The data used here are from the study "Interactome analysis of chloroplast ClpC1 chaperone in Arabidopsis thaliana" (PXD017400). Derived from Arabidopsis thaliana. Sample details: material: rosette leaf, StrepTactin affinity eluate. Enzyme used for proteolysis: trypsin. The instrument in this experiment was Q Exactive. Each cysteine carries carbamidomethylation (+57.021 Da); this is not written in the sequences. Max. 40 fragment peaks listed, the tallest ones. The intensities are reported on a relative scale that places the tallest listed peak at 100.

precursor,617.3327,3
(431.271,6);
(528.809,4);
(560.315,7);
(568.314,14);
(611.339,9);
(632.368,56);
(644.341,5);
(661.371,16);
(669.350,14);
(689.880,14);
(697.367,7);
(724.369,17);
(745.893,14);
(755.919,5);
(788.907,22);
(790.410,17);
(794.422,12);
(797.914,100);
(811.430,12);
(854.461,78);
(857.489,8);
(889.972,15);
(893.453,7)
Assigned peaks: 431.27 y4+, 560.32 y5+, 632.37 y11++, 689.88 y12++, 788.91 y14-H2O++, 794.42 y7+, 797.91 y14++, 854.46 y15++, 889.97 y16++
Possible identities:
* AALESDTRVLAYEAGRK, 99%
PTMs: none; Formula: C79H132N24O27; Precursor error: +3.7 ppm; Explained intensity: 67%; Cleavages seen: 8 of 16; Observed mass: 1848.976 Da